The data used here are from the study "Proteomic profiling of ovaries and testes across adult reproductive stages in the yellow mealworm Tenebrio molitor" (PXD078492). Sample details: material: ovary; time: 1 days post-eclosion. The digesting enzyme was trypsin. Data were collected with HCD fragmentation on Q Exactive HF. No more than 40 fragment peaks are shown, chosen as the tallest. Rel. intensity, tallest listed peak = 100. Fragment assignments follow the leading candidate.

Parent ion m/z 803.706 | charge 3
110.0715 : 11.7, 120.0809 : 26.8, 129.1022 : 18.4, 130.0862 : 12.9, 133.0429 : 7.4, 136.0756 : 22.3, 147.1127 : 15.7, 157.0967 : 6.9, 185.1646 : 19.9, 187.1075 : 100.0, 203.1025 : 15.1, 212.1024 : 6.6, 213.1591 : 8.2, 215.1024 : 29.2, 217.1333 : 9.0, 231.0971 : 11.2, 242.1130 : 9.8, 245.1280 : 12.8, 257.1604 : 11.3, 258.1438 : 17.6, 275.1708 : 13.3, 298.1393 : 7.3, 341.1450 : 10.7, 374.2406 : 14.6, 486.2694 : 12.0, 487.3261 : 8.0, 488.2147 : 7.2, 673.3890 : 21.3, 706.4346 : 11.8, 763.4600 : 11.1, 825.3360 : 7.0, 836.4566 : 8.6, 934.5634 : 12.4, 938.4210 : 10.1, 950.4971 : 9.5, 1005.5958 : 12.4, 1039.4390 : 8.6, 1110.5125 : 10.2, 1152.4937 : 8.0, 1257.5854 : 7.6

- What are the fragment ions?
  147.1127 → y1 +K
275.1708 → y2 +Q
374.2406 → y3 +V
487.3261 → y4 +I
673.3890 → y6 +GE
836.4566 → y7 +Y
950.4971 → y8 +N
1110.5125 → y9 +C(cam)
1257.5854 → y10 +F
215.1024 → b2 +DV
1039.4390 → b9
129.1022 → y1-H2O
130.0862 → y1-NH3
257.1604 → y2-H2O
258.1438 → y2-NH3
298.1393 → b3-H2O
187.1075 → a2
185.1646 → int. IV-CO
203.1025 → int. TE-CO
213.1591 → int. IV
231.0971 → int. TE
110.0715 → imm H
120.0809 → imm F
133.0429 → imm C(cam)
136.0756 → imm Y

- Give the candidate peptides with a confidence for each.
  1. DVTEEDVHNLFC(cam)NYGEIVQK (firm, 99%)